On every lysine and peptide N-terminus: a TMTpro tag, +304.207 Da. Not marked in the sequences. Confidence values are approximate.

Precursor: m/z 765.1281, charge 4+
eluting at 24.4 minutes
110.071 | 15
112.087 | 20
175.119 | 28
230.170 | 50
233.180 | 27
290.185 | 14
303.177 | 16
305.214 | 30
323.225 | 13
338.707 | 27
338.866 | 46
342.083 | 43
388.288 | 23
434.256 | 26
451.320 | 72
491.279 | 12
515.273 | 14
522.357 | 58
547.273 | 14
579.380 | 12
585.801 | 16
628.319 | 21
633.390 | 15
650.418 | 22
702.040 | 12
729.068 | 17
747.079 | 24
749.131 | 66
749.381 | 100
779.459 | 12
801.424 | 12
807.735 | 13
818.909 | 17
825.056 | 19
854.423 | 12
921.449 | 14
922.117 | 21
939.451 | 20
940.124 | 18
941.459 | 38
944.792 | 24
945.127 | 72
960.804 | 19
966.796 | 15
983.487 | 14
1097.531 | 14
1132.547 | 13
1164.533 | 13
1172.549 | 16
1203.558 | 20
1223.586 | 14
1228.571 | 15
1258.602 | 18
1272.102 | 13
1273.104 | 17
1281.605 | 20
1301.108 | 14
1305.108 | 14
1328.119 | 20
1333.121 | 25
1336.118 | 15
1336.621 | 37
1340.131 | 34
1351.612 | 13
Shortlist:
#1 EGM(ox)RANNPEQNRLSECEEQAK, 90%
PTMs: oxidation on M3; Elemental formula: C111[13C]14H207N35[15N]4O45S2; Matched intensity: 30%; Bond coverage: 8 of 20; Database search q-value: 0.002; Protein: Staphylococcal nuclease domain-containing protein 1 (SND1, Q7KZF4); Protein's organism: Homo sapiens; Neutral mass: 3056.483 Da; Stretches of unproven order: M3-R4, A5-N7, P8-E17
Fragment annotation:
110.071 | 15 <none>
112.087 | 20 <Imm-R-NH3>
175.119 | 28 <none>
230.170 | 50 <none>
233.180 | 27 <none>
290.185 | 14 <none>
303.177 | 16 <none>
305.214 | 30 <intact tag>
323.225 | 13 <none>
338.707 | 27 <none>
338.866 | 46 <none>
342.083 | 43 <none>
388.288 | 23 <none>
434.256 | 26 <b1>
451.320 | 72 <y1>
491.279 | 12 <b2>
515.273 | 14 <none>
522.357 | 58 <y2>
547.273 | 14 <b7++>
579.380 | 12 <none>
585.801 | 16 <none>
628.319 | 21 <none>
633.390 | 15 <y3-NH3>
650.418 | 22 <y3>
702.040 | 12 <none>
729.068 | 17 <none>
747.079 | 24 <none>
749.131 | 66 <precursor-CH4SO++++>
749.381 | 100 <precursor-CH4SO++++ isotope>
779.459 | 12 <y4>
801.424 | 12 <none>
807.735 | 13 <none>
818.909 | 17 <none>
825.056 | 19 <none>
854.423 | 12 <none>
921.449 | 14 <none>
922.117 | 21 <none>
939.451 | 20 <none>
940.124 | 18 <none>
941.459 | 38 <none>
944.792 | 24 <none>
945.127 | 72 <none>
960.804 | 19 <none>
966.796 | 15 <none>
983.487 | 14 <none>
1097.531 | 14 <none>
1132.547 | 13 <y17++>
1164.533 | 13 <none>
1172.549 | 16 <none>
1203.558 | 20 <none>
1223.586 | 14 <none>
1228.571 | 15 <none>
1258.602 | 18 <none>
1272.102 | 13 <none>
1273.104 | 17 <none>
1281.605 | 20 <none>
1301.108 | 14 <none>
1305.108 | 14 <none>
1328.119 | 20 <none>
1333.121 | 25 <none>
1336.118 | 15 <none>
1336.621 | 37 <none>
1340.131 | 34 <none>
1351.612 | 13 <none>

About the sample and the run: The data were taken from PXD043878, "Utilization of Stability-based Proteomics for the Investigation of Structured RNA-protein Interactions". The sample material stems from Homo sapiens. The peptides come from proteins digested with trypsin. Instrument: Orbitrap Exploris 480, HCD.